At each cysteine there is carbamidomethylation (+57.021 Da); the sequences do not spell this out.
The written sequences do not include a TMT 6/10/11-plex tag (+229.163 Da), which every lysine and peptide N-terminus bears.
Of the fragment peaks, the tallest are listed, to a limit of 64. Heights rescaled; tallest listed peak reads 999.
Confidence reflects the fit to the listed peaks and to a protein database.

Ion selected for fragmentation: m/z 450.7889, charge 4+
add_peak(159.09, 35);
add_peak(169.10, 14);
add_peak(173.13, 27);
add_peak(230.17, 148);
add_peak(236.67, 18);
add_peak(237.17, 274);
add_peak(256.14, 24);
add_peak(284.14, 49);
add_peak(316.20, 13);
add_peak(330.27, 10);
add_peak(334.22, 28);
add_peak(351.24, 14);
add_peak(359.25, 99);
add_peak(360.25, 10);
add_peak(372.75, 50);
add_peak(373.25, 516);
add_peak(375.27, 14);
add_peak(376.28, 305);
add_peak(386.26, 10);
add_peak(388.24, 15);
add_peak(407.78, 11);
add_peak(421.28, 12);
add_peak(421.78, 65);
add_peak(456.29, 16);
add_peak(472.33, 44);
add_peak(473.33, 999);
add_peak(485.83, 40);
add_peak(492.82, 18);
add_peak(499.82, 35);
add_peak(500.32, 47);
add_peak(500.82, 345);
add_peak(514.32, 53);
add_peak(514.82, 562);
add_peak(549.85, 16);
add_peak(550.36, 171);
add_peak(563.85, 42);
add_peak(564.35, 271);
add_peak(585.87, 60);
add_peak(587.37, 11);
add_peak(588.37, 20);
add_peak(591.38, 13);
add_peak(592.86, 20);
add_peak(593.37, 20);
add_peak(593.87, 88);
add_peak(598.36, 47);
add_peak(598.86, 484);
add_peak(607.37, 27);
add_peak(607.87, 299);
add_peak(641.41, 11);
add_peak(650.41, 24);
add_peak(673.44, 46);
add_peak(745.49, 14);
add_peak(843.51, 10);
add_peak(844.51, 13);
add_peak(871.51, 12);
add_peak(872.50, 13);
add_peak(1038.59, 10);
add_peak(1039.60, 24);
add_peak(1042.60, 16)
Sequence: GTKPWVSLPK
ID confidence: 0.99
Not ruled out: nothing close
PTMs: only the fixed ones | Calculated monoisotopic mass: 1799.1278 Da | Precursor mass error: -0.7 ppm | Bond coverage: 8 of 9
Peak identities: Imm-W = 159.09, cleaved tag = 230.17, y(2)++ = 237.17, internal PW-CO = 256.14, internal PW = 284.14, b(3)++ = 373.25, y(1) = 376.28, b(2) = 388.24, b(4)++ = 421.78, y(2) = 473.33, b(5)++ = 514.82, b(6)++ = 564.35, b(7)-H2O++ = 598.86, b(7)++ = 607.87, y(4) = 673.44, b(3) = 745.49

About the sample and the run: Organism(s): Arabidopsis thaliana. Proteins were proteolysed with trypsin. Acquired on Q Exactive with HCD.